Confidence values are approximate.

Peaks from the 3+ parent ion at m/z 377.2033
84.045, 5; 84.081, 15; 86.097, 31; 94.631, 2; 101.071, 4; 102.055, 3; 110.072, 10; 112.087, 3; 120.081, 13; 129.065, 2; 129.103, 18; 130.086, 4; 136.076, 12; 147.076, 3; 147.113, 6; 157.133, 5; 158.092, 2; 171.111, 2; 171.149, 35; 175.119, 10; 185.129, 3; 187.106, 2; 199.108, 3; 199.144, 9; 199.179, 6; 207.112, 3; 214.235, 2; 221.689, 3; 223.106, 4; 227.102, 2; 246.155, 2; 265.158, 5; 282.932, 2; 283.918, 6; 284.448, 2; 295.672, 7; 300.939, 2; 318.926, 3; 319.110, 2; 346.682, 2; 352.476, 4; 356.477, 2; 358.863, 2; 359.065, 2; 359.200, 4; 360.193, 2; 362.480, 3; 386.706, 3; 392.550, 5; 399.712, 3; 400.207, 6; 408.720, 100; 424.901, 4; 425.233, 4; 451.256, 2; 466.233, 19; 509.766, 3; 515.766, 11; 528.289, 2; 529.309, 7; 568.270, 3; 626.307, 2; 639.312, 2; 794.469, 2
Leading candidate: VVDPETGRTR [0.99]
Formula: C46H80N16O17
Calculated mass: 1128.5887 Da
Mass error: -0.6 ppm
Cleavages seen: 6 of 9
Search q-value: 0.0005
Protein match: ADP-ribosylation factor-like protein 6-interacting protein 4 (ARL6IP4, Q66PJ3)
Order not shown by the fragments: T6-T9
What each peak is:
84.045,immonium E-18
102.055,immonium E
112.087,immonium R-17
158.092,y1-17
171.149,a2
175.119,y1
199.108,int(PE-28)
199.144,b2
227.102,int(PE)
295.672,y5^2
360.193,y6^2
399.712,y7-18^2
400.207,y7-17^2
408.720,y7^2
466.233,y8^2
515.766,y9^2

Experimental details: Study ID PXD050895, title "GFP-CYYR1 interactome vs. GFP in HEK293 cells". Biological source: Homo sapiens. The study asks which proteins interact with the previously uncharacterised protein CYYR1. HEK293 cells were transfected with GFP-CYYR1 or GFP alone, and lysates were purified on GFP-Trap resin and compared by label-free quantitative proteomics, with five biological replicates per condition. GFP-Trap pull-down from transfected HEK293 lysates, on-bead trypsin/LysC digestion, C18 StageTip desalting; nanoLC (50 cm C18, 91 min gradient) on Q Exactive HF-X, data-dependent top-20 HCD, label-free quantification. Sample details: strain: HEK293; material: cell lysate; extract: GFP-Trap affinity pull-down. Digest: trypsin. MS instrument: Q Exactive HF-X | fragmentation: HCD.